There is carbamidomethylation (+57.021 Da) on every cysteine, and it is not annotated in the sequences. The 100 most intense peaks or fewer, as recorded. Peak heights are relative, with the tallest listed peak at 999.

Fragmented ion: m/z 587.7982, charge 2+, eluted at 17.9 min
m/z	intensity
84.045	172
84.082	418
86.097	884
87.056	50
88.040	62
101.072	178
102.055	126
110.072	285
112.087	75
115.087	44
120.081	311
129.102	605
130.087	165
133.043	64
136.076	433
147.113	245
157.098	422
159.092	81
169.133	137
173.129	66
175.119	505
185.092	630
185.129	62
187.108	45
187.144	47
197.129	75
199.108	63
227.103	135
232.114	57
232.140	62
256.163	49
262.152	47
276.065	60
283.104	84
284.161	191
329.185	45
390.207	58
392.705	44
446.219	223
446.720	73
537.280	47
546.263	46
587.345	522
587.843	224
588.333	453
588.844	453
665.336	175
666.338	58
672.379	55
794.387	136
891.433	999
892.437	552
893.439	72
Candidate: SPVPEQFQSR, 99%
Chemical formula: C51H79N15O17 | Mass error: +3.4 ppm | Intensity explained: 49% | Backbone bonds with an ion: 8 of 9 | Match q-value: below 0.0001 | Protein: SH3 domain-binding protein 4 (Sh3bp4, Q921I6) | Protein positions: 270-279 | Organism: Mus musculus | Observed mass: 1173.582 Da
Explained peaks:
- y1, 175.119
- y2, 262.152
- y3, 390.207
- y4, 537.280
- y5, 665.336
- y6, 794.387
- y7, 891.433
- y7(2+), 446.219
- b2, 185.092
- b3, 284.161
- a2, 157.098
- a3, 256.163
- int PV-CO, 169.133
- int PV, 197.129
- int PE-CO, 199.108
- int PE, 227.103
- E-H2O immonium, 84.045
- Q immonium, 101.072
- E immonium, 102.055
- R-NH3 immonium, 112.087
- F immonium, 120.081
- y7(2+) iso1, 446.720
- y5 iso1, 666.338
- y7 iso1, 892.437
- y7 iso2, 893.439

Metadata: The specimen is from Mus musculus. Experimental condition: strain: GAN-KP gastric cancer cells; material: extracellular vesicles from conditioned medium. Digestion protease: trypsin. Note that the instrument was Q Exactive.